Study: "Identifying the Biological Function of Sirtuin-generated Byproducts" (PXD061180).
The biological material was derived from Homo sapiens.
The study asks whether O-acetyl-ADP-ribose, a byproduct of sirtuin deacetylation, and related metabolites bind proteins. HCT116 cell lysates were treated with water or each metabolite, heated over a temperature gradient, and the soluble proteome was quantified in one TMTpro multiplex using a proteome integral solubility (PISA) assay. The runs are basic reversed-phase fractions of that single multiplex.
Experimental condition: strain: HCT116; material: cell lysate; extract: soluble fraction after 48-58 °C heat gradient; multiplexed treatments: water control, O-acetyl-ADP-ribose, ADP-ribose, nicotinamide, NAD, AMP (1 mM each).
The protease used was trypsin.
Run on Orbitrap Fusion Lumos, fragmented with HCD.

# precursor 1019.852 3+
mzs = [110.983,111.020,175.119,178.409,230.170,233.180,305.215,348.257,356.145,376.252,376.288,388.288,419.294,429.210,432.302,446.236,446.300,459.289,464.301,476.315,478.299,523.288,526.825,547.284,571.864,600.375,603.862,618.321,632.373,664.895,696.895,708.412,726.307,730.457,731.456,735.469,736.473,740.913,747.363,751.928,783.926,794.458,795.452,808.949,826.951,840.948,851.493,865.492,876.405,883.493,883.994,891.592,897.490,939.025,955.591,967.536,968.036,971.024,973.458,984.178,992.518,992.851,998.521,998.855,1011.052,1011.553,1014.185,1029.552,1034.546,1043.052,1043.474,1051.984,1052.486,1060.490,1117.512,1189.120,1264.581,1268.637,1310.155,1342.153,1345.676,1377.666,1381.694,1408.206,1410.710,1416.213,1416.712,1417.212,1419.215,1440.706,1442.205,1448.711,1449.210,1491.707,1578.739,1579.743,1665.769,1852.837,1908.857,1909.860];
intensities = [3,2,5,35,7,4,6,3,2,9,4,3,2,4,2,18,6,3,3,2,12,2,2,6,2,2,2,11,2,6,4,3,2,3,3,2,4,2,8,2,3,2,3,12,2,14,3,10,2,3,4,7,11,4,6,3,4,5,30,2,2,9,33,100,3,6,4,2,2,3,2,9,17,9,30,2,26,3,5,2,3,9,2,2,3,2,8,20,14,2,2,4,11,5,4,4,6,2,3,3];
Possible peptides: {"(+304.21)-AM(+15.99)K(+304.21)PPGGESSNLFGSPEEATPSSR": "99%"}
Mods: a TMTpro tag on the N-terminus, oxidation on M2 and a TMTpro tag on K3
Elemental formula: C118[13C]14H211N31[15N]4O45S
Monoisotopic mass: 3056.5370 Da
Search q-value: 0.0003
Measured neutral mass: 3056.534 Da
Identified fragments: p-CH4SO+++ isotope (998.855) | p-CH4SO+++ (998.521) | y(11) (1117.512) | y(9) (973.458) | y(12) (1264.581) | y(4) (446.236) | y(21)++ isotope (1052.486) | b(11)++ (840.948) | b(3)++ (478.299) | y(6) (618.321) | b(12)++ (897.490) | y(13) (1377.666) | b(1) (376.252) | y(10) (1060.490) | y(21)++ (1051.984) | y(7) (747.363) | b(3)-CH4SO (891.592) | intact tag (305.215) | y(5) (547.284) | y(16) (1665.769) | b(3) (955.591) | b(13)++ (971.024) | y(1) (175.119) | y(14) (1491.707) | y(4)-NH3 (429.210) | b(8)++ (696.895) | p-NH3+++ (1014.185) | y(15) isotope (1579.743) | y(15) (1578.739) | y(19) isotope (1909.860) | b(15)++ (1043.052) | b(2)-CH4SO (459.289) | b(10)++ (783.926) | a(1) (348.257) | y(19) (1908.857) | b(2) (523.288) | b(6)++ (603.862) | b(15)-NH3++ (1034.546) | y(8) (876.405) | b(4)++ (526.825) | b(7)++ (632.373) | internal-PEE (356.145) | y(10)-NH3 (1043.474)